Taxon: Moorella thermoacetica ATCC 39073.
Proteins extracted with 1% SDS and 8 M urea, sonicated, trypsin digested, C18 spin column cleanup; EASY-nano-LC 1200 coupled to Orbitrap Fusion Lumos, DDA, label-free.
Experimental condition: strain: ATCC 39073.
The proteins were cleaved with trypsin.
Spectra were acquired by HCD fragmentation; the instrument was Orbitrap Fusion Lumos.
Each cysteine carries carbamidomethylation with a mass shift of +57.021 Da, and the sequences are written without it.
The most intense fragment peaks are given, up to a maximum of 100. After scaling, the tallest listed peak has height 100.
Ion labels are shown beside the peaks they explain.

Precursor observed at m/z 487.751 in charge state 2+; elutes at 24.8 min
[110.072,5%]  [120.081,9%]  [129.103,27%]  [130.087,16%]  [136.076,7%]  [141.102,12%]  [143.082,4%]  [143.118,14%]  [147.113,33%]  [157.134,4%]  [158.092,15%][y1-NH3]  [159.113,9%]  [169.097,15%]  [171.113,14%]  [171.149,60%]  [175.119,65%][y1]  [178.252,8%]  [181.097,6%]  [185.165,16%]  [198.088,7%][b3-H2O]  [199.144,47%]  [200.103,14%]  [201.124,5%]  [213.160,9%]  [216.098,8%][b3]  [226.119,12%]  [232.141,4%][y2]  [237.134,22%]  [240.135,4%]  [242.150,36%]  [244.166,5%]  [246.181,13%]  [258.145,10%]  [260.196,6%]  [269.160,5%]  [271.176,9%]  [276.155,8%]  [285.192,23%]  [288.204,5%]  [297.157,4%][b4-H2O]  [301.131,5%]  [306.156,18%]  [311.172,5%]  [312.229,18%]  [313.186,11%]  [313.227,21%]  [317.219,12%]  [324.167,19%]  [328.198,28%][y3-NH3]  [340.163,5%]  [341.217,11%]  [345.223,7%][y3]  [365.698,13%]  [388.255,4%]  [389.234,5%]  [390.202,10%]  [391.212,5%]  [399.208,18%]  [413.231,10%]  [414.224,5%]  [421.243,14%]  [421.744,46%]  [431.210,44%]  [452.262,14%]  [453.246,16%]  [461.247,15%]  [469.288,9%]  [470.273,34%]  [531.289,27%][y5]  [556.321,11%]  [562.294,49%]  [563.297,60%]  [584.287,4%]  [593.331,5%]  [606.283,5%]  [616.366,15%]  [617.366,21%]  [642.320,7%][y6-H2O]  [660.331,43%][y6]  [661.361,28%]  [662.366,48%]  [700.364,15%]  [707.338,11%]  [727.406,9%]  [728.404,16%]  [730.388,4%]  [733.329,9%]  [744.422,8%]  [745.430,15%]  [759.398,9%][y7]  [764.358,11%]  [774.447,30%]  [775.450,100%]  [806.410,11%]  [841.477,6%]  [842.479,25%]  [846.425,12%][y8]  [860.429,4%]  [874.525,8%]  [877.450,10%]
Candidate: GASVEGELGR
Confidence in the match: strong, 90%
Molecular formula: C39H67N13O16
Theoretical neutral mass: 973.4829 Da
Share of listed intensity explained: 14%
Backbone bonds with an ion: 7 of 9
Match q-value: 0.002
Measured neutral mass: 973.487 Da
Termini: one end was not made by the enzyme